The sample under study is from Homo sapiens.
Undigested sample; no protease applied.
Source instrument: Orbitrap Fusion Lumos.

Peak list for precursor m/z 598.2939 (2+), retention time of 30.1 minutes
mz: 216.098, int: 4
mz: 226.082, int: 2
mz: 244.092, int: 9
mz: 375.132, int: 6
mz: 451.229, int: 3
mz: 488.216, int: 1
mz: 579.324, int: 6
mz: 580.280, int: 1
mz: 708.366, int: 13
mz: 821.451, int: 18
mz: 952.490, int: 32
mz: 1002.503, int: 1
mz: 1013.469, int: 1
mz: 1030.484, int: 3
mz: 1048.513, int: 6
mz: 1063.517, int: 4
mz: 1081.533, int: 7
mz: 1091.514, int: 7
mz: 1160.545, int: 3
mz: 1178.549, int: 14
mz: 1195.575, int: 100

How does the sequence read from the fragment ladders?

The precursor ion at m/z 598.2939 carries charge 2+, so its neutral mass is 1194.573 Da.

y ladder as read from the C-terminus, with water plus a proton (19.018) as the base:
y ion 451.229: +432.211 = a gap of unknown composition
y ion 579.324: +128.095 = K
y ion 708.366: +129.042 = E
y ion 821.451: +113.085 = L/I
y ion 952.490: +131.039 = M
y ion 1081.533: +129.043 = E
Last y ion to MH+: 114.05 = N

The b ladder begins at 1.007 (a proton) and is read from the N-terminus:
b2 244.092: +243.085 = maybe D + Q, or E + N, or G + W; order not shown
b3 375.132: +131.040 = M
b4 488.216: +113.084 = L/I

From these steps alone: NEMLEK[gap 432.211]. Each L may be isoleucine.

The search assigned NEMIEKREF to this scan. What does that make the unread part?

REF accounts for the 432.211 gap (calc. 432.212).
Its calculated mass is 1194.570 Da, and the precursor gives 1194.573.

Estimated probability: 99%
Fragment ions:
y3	451.229
y4	579.324
y5	708.366
y6	821.451
y7	952.490
y8	1081.533
b2	244.092
b3	375.132
b4	488.216
y8-H2O	1063.517
b2-H2O	226.082
b8-NH3	1013.469
a2	216.098
precursor	1195.575